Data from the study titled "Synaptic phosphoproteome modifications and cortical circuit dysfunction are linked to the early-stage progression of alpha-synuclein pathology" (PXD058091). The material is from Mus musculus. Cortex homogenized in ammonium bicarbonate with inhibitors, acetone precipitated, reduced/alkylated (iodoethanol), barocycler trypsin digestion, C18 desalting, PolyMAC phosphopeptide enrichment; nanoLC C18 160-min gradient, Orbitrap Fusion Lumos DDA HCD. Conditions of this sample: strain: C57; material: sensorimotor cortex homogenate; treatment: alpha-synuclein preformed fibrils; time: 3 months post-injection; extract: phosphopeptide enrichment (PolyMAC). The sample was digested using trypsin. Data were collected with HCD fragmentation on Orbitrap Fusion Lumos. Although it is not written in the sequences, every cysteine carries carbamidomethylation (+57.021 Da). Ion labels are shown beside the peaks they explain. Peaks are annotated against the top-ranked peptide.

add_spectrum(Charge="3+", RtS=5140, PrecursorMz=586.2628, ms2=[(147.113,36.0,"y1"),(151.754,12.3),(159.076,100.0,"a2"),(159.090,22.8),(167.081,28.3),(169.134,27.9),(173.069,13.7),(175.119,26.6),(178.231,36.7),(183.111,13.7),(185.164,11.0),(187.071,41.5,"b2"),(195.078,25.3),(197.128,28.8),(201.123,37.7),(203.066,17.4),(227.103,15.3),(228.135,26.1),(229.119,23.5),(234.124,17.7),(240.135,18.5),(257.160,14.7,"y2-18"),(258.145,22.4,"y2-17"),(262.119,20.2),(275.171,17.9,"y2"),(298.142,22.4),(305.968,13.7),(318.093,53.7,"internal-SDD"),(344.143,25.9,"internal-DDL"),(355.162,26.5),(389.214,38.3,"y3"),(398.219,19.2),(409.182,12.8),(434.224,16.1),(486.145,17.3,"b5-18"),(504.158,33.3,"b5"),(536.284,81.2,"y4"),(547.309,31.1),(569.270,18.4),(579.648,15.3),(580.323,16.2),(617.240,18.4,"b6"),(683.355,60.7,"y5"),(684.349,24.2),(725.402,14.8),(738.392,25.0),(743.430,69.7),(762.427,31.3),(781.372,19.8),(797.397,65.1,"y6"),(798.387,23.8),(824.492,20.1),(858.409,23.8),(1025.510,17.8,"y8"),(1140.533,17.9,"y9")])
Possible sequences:
#1 DASDDLDDLNFFNQK, probability 99%
Monoisotopic mass: 1755.7588 Da | Intensity explained: 43% | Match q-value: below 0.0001 | Protein: Eukaryotic translation initiation factor 2 subunit 2 (Eif2s2, Q99L45) | Location: 65-79 | Protein's organism: Mus musculus | Measured neutral mass: 1755.767 Da | Stretches of unproven order: D1-A2, S3-D5, D8-L9